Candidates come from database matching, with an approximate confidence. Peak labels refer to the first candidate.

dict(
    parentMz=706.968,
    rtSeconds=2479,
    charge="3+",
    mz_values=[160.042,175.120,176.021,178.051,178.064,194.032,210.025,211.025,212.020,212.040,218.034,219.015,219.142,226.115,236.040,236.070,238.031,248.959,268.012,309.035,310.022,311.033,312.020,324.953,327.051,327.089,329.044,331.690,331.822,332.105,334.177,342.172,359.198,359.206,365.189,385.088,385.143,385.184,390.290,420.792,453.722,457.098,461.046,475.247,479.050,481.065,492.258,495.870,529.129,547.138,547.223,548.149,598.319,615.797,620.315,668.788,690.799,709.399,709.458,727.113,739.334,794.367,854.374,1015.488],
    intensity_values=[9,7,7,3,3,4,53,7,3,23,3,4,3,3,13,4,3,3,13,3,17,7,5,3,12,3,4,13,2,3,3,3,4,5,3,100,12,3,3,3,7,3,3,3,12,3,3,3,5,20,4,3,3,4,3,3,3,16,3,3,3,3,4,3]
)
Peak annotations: y1 175.120, y5++ 331.690, y3-NH3 342.172, y3 359.206, y7++ 453.722, b5-NH3 492.258, y11++ 690.799, b7 739.334, b8 854.374
Match: (-17.03)-QAVRADDDEDDEDFRPSR (prob. 0.90)
Modifications: cyclisation to pyroglutamate on the N-terminus
Elemental formula: C85H127N27O37
Calculated mass: 2117.8886 Da
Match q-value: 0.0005
Protein: BZIP domain-containing protein (CHLRE_16g680588v5, A0A2K3CU17)
Protein positions: 189-206
Order taken from the database: Q1-D7, E9-D11, E12-D13, F14-R15, P16-S17

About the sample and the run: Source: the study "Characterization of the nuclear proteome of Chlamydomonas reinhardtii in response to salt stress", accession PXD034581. The sample was prepared from Chlamydomonas reinhardtii. The proteins underwent trypsin digestion. The mass spectrometer was maXis.